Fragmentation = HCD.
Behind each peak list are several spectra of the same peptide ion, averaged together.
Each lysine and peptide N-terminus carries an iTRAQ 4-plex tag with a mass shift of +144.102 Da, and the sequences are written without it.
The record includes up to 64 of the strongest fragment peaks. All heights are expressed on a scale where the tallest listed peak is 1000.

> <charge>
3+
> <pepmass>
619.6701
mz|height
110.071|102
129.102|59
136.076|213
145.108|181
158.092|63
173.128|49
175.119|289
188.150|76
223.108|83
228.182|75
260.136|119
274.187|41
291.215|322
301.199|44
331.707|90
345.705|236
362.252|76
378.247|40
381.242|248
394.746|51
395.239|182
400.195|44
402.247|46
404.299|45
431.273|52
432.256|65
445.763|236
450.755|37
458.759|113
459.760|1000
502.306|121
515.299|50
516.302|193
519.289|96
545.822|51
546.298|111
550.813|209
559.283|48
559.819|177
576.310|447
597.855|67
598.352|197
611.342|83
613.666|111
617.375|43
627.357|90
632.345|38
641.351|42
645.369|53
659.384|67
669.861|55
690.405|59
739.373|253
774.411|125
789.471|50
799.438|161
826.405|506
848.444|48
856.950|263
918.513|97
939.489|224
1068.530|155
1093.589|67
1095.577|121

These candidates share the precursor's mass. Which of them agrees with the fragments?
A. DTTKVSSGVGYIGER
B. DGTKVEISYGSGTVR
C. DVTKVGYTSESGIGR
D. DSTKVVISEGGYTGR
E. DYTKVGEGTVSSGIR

B, that is, DGTKVEISYGSGTVR. Totals of matched b and y ions: 3 for A, 21 for B, 4 for C, 8 for D and 6 for E.

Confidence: high
Labelled peaks: y1+ 175.119 | y2+ 274.187 | y4+ 432.256 | y5+ 519.289 | y6+ 576.310 | y7+ 739.373 | y8+ 826.405 | y9+ 939.489 | y10+ 1068.530 | y14++ 799.438 | b1+ 260.136 | b4+ 690.405 | b4++ 345.705 | b5+ 789.471 | b5++ 395.239 | b6+ 918.513 | b6++ 459.760 | b7++ 516.302 | b8++ 559.819 | b9++ 641.351 | b10++ 669.861 | y1-NH3+ 158.092 | y6-NH3+ 559.283 | b3-H2O+ 400.195 | b6-H2O++ 450.755 | b8-H2O++ 550.813 | b9-H2O++ 632.345 | prec-H2O+++ 613.666 | GTK internal 431.273 | imm(Y) 136.076 | intact tag 145.108